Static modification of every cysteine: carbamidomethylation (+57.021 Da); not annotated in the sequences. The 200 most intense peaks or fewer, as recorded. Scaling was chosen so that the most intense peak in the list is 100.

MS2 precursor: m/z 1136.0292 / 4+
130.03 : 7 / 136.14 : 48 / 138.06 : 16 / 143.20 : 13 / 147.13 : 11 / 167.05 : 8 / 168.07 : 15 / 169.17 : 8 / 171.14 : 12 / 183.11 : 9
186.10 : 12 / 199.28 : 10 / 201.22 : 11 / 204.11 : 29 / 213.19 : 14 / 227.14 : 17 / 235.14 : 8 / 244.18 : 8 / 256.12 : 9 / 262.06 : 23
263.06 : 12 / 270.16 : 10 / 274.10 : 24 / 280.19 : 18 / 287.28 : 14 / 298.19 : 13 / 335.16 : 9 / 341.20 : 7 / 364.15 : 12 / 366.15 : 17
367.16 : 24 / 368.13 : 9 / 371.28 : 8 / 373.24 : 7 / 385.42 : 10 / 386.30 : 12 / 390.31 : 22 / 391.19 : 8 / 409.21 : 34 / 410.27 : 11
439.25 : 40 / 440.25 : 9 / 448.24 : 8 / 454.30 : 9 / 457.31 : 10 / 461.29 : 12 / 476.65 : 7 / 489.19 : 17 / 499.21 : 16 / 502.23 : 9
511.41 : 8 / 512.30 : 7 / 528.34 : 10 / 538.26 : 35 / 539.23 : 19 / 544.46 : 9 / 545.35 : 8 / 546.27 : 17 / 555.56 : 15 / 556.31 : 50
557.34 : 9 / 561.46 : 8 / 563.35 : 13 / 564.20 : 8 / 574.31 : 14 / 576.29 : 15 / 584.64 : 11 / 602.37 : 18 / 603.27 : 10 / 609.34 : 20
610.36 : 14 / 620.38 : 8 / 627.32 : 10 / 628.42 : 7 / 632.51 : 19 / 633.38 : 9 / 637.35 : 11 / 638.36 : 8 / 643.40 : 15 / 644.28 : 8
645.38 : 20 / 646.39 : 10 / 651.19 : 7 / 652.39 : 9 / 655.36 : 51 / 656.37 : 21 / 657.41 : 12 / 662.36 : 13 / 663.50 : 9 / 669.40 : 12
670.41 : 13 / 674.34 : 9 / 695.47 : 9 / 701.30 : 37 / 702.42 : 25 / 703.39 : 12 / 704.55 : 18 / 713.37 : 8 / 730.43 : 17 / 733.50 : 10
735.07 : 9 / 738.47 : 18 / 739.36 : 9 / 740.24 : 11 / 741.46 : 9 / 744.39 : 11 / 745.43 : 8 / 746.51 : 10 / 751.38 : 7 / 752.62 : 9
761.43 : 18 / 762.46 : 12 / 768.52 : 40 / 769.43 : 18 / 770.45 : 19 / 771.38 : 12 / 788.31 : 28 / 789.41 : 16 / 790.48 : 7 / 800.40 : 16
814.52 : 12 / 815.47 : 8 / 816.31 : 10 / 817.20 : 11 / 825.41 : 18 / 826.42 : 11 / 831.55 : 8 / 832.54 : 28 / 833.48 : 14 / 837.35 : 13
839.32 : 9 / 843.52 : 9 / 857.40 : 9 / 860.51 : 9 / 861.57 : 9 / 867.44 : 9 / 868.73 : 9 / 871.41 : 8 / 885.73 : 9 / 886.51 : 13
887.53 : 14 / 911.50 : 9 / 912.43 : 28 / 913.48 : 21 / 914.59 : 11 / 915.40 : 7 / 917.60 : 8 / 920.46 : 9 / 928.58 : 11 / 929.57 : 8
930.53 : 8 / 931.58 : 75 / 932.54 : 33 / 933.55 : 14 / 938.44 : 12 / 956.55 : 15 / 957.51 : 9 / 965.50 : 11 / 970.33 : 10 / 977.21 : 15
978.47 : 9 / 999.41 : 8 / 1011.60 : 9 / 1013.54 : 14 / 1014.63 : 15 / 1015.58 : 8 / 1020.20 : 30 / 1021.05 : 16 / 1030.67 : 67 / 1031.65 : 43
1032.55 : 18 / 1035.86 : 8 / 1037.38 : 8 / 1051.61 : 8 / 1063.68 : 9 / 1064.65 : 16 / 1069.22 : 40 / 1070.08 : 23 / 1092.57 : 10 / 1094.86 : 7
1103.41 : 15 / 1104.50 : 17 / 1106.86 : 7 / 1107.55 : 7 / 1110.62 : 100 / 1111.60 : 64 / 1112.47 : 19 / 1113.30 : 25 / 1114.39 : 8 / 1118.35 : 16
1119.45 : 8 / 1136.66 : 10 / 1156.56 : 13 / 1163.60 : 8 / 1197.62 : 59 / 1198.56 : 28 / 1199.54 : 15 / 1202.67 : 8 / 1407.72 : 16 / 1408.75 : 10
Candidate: AVVTGQVLYVPDPEYVSSVESSPSLS[Phospho]PVS[Phospho]PLSPTSSEAEFDK (low) or AVVTGQVLYVPDPEYVSSVESS[Phospho]PSLSPVS[Phospho]PLSPTSSEAEFDK (very low) or AVVTGQVLYVPDPEYVSSVESSPS[Phospho]LSPVS[Phospho]PLSPTSSEAEFDK (very low) or AVVTGQVLYVPDPEYVSSVESS[Phospho]PSLS[Phospho]PVSPLSPTSSEAEFDK (very low)
The fragments leave the site open.
Precursor neutral mass: 4540.088 Da
Fragment matches (first sequence): y1 = 147.13 | y3 = 409.21 | y4 = 538.26 | y5 = 609.34 | y6 = 738.47 | y7 = 825.41 | y8 = 912.43 | y9 = 1013.54 | y11 = 1197.62 | y13 = 1407.72 | b2 = 171.14 | b4 = 371.28 | b6 = 556.31 | b7 = 655.36 | b8 = 768.52 | b9 = 931.58 | b10 = 1030.67 | b23^2 = 1202.67 | y1-17 = 130.03 | y2-18 = 244.18 | y10-18 = 1092.57 | y20-98^2 = 1069.22 | b8-17 = 751.38 | a2 = 143.20 | y10 or b21^2 = 1110.62 | imm. Y = 136.14 | b6+i = 557.34 | b7+i = 656.37 | y6+i = 739.36 | b8+i = 769.43 | y7+i = 826.42 | y8+i = 913.48 | b9+i = 932.54 | b10+i = 1031.65 | y11+i = 1198.56 | y13+i = 1408.75

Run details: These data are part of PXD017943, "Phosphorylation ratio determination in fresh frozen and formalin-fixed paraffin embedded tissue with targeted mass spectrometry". Derived from Homo sapiens. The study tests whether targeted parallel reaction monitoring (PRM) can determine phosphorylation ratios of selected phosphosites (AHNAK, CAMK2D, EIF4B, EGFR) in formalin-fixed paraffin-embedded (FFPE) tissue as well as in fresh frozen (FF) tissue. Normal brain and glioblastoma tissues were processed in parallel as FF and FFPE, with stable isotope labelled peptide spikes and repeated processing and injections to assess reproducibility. Sample conditions: material: fresh frozen brain tissue; clinical group: normal brain. Source instrument: Orbitrap Fusion Lumos. Fragment m/z values are accurate only to about 0.5.